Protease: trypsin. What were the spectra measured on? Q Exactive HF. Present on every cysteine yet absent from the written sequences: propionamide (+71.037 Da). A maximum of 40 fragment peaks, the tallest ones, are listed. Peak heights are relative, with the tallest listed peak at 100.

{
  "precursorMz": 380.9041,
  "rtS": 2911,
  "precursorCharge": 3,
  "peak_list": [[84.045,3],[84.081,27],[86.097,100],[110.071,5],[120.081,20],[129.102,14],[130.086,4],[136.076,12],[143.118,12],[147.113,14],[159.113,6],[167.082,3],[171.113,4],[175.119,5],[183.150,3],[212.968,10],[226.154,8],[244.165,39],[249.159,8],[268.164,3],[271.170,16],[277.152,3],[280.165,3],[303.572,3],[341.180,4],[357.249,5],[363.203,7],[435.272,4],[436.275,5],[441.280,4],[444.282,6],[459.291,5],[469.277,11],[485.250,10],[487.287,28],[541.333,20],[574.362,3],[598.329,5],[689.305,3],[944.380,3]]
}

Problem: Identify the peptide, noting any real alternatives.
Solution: KTGSILPSLPK
Reliability: confident, 99%
Competing matches: none close

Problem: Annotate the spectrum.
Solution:
147.11,y1
244.17,y2
357.25,y3
444.28,y4
541.33,y5
271.17,y5++
487.29,b5
129.10,y1-H2O
130.09,y1-NH3
226.15,y2-H2O
469.28,b5-H2O
459.29,a5
84.08,K-NH3 immonium
86.10,L/I immonium

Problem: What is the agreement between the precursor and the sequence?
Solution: The deviation from the calculated m/z of 380.9044 is -0.8 ppm.